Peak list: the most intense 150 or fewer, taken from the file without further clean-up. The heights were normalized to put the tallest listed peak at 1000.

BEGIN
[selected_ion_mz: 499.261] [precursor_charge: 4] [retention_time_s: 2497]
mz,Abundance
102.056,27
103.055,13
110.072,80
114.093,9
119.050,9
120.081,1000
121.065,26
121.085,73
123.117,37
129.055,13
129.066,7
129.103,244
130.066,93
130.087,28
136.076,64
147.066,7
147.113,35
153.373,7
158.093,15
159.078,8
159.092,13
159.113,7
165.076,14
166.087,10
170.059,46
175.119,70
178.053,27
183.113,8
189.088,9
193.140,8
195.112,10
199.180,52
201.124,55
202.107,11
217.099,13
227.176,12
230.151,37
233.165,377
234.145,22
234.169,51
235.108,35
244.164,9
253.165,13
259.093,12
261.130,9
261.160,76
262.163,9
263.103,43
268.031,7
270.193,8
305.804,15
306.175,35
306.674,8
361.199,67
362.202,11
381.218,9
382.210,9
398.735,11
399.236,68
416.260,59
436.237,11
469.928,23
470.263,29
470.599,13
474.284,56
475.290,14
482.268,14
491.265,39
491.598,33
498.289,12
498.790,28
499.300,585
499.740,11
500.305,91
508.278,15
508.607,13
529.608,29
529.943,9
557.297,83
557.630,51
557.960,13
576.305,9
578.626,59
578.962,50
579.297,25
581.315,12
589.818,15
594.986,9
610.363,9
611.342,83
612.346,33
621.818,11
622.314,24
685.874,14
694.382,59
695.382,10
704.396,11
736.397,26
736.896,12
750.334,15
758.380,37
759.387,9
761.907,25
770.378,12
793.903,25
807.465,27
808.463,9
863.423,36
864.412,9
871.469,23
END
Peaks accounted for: 175.119 = y1 +R, 361.199 = y2 +W, 474.284 = y3 +L, 611.342 = y4 +H, 306.175 = y4++, 758.380 = y5 +M[Oxidation], 871.469 = y6 +L, 436.237 = y6++, 557.297 = y8++ +EI, 621.818 = y9++ +E, 685.874 = y10++ +K, 736.397 = y11++ +T, 491.265 = y11+++, 793.903 = y12++ +D, 529.608 = y12+++, 578.626 = y13+++ +F, 261.160 = b2 +FL, 158.093 = y1-NH3, 694.382 = y5-CH4SO, 807.465 = y6-CH4SO, 589.818 = y9-CH4SO++, 704.396 = y11-CH4SO++, 761.907 = y12-CH4SO++, 863.423 = b7-H2O, 864.412 = b7-NH3, 233.165 = a2, 199.180 = internal IL-CO, 227.176 = internal IL, 230.151 = internal TK, 235.108 = internal FD-CO, 259.093 = internal EE, 263.103 = internal FD, 102.056 = immonium E, 110.072 = immonium H, 120.081 = immonium F, 159.092 = immonium W, 121.085 = immonium F isotope, 234.169 = a2 isotope, 262.163 = b2 isotope, 306.674 = y4++ isotope, 362.202 = y2 isotope, 475.290 = y3 isotope, 491.598 = y11+++ isotope, 529.943 = y12+++ isotope, 578.962 = y13+++ isotope, 579.297 = y13+++ 2nd isotope, 612.346 = y4 isotope, 695.382 = y5-CH4SO isotope, 736.896 = y11++ isotope, 759.387 = y5 isotope, 808.463 = y6-CH4SO isotope
Best hit: FLFDTKEEILM[Oxidation]HLWR
Certainty: almost certain
Modifications: oxidation on M11
Elemental formula: C94H140N22O24S
Intensity explained: 59%
Bonds covered: 12 of 14
Organism: Homo sapiens

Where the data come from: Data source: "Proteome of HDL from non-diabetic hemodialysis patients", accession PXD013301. The sample was prepared from Homo sapiens. The sample: material: HDL from plasma; clinical group: healthy control (potential kidney donor). The digest was prepared with trypsin. Run on Q Exactive.